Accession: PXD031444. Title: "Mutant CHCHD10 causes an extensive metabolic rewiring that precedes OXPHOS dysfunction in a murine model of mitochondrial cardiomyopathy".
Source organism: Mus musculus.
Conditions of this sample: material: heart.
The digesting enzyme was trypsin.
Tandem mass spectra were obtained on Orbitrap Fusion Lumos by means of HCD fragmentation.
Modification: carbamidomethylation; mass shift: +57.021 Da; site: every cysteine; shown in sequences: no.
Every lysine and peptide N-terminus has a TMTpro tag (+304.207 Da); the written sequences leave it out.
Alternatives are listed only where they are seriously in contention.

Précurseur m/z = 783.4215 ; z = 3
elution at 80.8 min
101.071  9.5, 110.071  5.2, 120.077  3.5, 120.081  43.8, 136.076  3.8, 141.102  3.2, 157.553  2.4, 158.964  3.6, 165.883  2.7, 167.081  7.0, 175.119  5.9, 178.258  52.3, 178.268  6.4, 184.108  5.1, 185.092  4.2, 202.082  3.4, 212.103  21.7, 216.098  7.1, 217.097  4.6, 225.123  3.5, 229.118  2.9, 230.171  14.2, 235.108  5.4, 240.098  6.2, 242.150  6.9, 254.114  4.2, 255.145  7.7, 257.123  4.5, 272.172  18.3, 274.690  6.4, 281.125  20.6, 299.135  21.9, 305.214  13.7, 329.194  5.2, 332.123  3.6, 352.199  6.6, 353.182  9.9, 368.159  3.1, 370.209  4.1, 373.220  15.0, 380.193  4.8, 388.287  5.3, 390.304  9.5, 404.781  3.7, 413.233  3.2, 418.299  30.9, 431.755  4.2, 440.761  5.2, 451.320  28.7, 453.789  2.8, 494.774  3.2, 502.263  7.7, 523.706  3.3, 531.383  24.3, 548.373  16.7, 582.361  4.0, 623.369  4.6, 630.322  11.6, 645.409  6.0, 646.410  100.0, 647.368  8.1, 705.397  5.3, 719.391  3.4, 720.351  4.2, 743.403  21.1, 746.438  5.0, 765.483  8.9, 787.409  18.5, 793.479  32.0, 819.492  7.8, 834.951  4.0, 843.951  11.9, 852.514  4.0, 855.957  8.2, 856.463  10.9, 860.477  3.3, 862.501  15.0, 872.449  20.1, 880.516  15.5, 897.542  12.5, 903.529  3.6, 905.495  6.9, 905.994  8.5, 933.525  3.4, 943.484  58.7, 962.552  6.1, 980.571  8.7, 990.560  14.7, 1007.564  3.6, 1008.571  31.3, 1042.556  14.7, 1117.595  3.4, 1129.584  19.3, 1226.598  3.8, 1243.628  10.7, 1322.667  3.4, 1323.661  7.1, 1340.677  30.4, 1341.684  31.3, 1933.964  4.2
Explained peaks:
  175.119 y1+
  272.172 y2+
  373.220 y3+
  502.263 y4+
  630.322 y5+
  743.403 y6+
  872.449 y7+
  943.484 y8+
  1042.556 y9+
  1129.584 y10+
  1243.628 y11+
  1340.677 y12+
  418.299 b1+
  531.383 b2+
  646.410 b3+
  793.479 b4+
  880.516 b5+
  1008.571 b6+
  255.145 y2-NH3+
  1226.598 y11-NH3+
  1322.667 y12-H2O+
  1323.661 y12-NH3+
  862.501 b5-H2O+
  990.560 b6-H2O+
  390.304 a1+
  765.483 a4+
  852.514 a5+
  980.571 a6+
  184.108 internal PN-CO
  202.082 internal NS
  212.103 internal PN
  216.098 internal SQ
  217.097 internal FS-H2O
  229.118 internal LD
  235.108 internal FS
  242.150 internal LQ
  281.125 internal PNS-H2O
  299.135 internal PNS
  101.071 immonium Q
  120.081 immonium F
  305.214 cleaved tag
  1341.684 y12+ isotope
Interpretation: LLDFSQPNSVAELQETPR
Certainty: 99%
Mods: only the fixed ones
Chemical formula: C97[13C]7H167N25[15N]2O34
Mass error: +3.5 ppm
Intensity explained: 65%
Cleavages seen: 17 of 17
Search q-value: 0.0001
Measured neutral mass: 2347.243 Da